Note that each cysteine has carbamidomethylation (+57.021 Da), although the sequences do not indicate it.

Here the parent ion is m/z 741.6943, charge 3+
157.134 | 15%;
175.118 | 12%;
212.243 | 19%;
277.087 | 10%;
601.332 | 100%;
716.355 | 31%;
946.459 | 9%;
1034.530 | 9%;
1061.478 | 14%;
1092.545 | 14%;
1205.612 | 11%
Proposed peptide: ALAWHVLDQGADTEDPETVR, probability 90%
PTMs: none; Molecular formula: C96H147N27O34; Calculated monoisotopic mass: 2222.0604 Da; Measured neutral mass: 2222.061 Da; Order taken from the database: A1-Q9, G10-A11, T13-E14, P16-V19
Matched peaks:
157.134 → a2
175.118 → y1
601.332 → y5
716.355 → y6
946.459 → y8
1034.530 → b9
1061.478 → y9

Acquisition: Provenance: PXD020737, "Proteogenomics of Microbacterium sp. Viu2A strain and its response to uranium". The sample was sourced from Microbacterium sp. The sample: strain: Viu2A. Proteins were cut into peptides with trypsin. Instrument for these spectra: Q Exactive HF.